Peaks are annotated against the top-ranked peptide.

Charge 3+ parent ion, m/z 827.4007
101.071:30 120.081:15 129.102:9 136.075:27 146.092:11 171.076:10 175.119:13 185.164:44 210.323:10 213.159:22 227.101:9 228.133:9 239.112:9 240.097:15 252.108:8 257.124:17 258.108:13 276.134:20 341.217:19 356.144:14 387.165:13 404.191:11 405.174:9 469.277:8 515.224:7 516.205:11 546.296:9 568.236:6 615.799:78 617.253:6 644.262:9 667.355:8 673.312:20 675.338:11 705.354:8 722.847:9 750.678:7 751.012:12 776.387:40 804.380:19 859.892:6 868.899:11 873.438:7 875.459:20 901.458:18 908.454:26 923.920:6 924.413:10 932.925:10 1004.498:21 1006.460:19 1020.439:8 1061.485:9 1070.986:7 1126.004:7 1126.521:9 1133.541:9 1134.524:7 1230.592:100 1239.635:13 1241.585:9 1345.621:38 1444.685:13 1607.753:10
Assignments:
* 1230.59 = y10
* 615.80 = y10^2+
* 185.16 = a2
* 776.39 = y6
* 1345.62 = y11
* 101.07 = Imm-Q
* 136.08 = Imm-Y
* 213.16 = b2
* 1004.50 = y8
* 875.46 = y7
* 673.31 = y11^2+
* 276.13 = QF internal
* 341.22 = b3
* 804.38 = y13^2+
* 1006.46 = y16^2+
* 257.12 = QQ internal
* 240.10 = QE-H2O internal
* 120.08 = Imm-F
* 356.14 = PEE internal
* 258.11 = QE internal
* 387.17 = FQE-H2O internal
* 175.12 = y1
* 1444.69 = y12
* 868.90 = y14^2+
* 675.34 = y5
* 404.19 = QQF internal
* 932.93 = y15^2+
* 1607.75 = y13
* 924.41 = y15-NH3^2+
* 227.10 = PE internal
* 405.17 = FQE internal
* 1061.49 = y17-H2O^2+
* 228.13 = VQ internal
* 1133.54 = y9
* 546.30 = y4
* 722.85 = y12^2+
* 469.28 = b4
* 1134.52 = y18^2+
* 873.44 = b7
* 1126.00 = y18-NH3^2+
* 568.24 = FQEY internal
* 859.89 = y14-H2O^2+
* 923.92 = y15-H2O^2+
Best match: IVQQFQEYVDPEEVTEENKR
Probability correct: 0.99
Mods: none; Formula: C108H166N28O39; Explained intensity: 79%; Cleavages seen: 16 of 19; Neutral mass: 2479.180 Da; Order not fixed by the main ion series: I1-V2, E17-K19

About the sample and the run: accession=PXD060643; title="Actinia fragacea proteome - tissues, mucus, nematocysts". Sample: Actinia fragacea. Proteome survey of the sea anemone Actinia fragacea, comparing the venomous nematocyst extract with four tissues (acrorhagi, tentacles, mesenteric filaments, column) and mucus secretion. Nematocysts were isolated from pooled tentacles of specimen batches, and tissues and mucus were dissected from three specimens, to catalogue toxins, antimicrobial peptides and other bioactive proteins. The sample: material: nematocysts; extract: SDT buffer protein extract, trypsin digest. The proteins underwent trypsin digestion. The peptides were measured on Q Exactive HF.